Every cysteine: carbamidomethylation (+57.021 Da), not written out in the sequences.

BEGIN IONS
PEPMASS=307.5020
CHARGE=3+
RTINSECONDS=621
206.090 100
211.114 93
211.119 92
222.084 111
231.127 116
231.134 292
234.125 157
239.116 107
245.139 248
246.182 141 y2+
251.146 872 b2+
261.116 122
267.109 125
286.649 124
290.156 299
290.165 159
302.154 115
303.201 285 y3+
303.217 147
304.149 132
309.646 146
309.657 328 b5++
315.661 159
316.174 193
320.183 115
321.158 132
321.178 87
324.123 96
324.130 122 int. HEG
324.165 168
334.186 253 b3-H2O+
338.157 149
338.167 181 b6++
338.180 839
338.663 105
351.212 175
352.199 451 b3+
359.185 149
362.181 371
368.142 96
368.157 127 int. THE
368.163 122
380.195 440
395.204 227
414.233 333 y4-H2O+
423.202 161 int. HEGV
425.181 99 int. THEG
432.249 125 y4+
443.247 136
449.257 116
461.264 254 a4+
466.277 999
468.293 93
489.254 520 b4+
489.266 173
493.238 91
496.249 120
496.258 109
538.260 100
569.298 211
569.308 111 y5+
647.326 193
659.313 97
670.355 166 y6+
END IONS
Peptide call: HLTHEGVK (confidence 0.98)
Mods: none
Precursor mass error: -3.7 ppm
Intensity explained: 34%
Protein match: glyceraldehyde-3-phosphate dehydrogenase (NAD(P)(+)) (phosphorylating) (NEF87_004364, A0ABY6HZS9)
Organism: Candidatus Lokiarchaeum

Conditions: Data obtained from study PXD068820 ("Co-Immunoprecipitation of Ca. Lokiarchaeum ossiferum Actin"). Organism(s): Candidatus Lokiarchaeum ossiferum. Sample details: material: formaldehyde-crosslinked cell lysate; treatment: IgG beads (control); extract: immunoprecipitation, on-bead digest. Protein digestion was performed with trypsin. The data come from timsTOF HT.